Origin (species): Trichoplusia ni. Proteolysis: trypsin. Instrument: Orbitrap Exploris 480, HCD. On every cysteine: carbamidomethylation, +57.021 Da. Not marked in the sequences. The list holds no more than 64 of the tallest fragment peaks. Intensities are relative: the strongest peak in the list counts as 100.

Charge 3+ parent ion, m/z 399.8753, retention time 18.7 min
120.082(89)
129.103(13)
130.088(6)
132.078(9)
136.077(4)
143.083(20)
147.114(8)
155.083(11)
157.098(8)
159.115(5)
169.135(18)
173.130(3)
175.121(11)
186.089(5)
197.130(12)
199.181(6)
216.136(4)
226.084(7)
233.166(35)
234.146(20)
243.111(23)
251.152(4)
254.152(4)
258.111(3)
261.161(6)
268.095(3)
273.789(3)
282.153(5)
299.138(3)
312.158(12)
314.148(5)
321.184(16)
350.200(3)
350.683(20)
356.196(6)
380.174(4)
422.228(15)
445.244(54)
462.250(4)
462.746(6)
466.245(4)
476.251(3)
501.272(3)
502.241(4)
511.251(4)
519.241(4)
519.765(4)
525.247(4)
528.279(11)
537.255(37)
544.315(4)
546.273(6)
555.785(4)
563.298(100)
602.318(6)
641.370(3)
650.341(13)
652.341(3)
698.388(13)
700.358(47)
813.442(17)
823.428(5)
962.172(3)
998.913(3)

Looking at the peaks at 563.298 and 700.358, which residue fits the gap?
Measured gap 137.060 versus residue mass 137.059: a match to histidine (H).

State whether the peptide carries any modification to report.
None to report.

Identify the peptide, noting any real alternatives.
AANQIHPYQR, probability 99%

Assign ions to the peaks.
[(136.077, "imm(Y)"), (143.083, "b2"), (175.121, "y1"), (282.153, "y4^2"), (314.148, "ANQ internal"), (350.683, "y5^2"), (356.196, "NQI internal"), (462.746, "y7-NH3^2"), (466.245, "y3"), (519.765, "y8-NH3^2"), (528.279, "y8^2"), (546.273, "y4-NH3"), (563.298, "y4"), (700.358, "y5"), (813.442, "y6")]

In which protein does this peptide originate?
Mediator of RNA polymerase II transcription subunit 8 (LOC113497143, A0A7E5VVI2), residues 242 to 251.

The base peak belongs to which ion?
m/z 563.298 is due to y4, that is, the last 4 residues (PYQR), charge 1+.